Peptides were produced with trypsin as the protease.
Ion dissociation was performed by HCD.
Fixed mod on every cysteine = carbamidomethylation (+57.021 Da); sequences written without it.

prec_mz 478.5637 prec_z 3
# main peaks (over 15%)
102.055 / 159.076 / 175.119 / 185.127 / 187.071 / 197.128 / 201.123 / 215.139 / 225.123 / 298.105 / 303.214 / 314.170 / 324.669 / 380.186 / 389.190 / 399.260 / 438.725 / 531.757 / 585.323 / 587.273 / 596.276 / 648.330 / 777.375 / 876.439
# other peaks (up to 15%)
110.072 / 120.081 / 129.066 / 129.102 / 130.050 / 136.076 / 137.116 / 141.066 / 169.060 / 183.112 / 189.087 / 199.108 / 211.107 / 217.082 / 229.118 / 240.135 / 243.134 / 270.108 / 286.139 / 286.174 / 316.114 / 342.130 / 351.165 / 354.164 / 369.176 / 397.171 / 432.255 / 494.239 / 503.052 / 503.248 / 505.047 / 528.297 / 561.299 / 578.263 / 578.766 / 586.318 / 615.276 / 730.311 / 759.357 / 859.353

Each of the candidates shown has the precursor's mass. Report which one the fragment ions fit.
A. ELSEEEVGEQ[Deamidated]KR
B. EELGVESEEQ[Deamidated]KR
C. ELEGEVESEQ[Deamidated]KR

ELEGEVESEQ[Deamidated]KR, candidate C. Matches among the b and y ions: 6 for A, 8 for B and 14 for C.

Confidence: high
Matched peaks: a1+ 102.055, internal EG-CO 159.076, internal EG-H2O 169.060, y1+ 175.119, internal EG 187.071, internal ES-CO 189.087, internal EV-CO 201.123, internal EV-H2O 211.107, a2+ 215.139, internal ES 217.082, b2-H2O+ 225.123, internal EV 229.118, b2+ 243.134, internal GEV 286.139, internal EGE-H2O 298.105, y2+ 303.214, internal EGE 316.114, y5++ 324.669, b3-H2O+ 354.164, y6-H2O++ 380.186, y6++ 389.190, y3+ 432.255, y7++ 438.725, y8-H2O++ 494.239, y8++ 503.248, y9++ 531.757, y4+ 561.299, y10-H2O++ 587.273, y10++ 596.276, y5+ 648.330, y6-H2O+ 759.357, y6+ 777.375, y7+ 876.439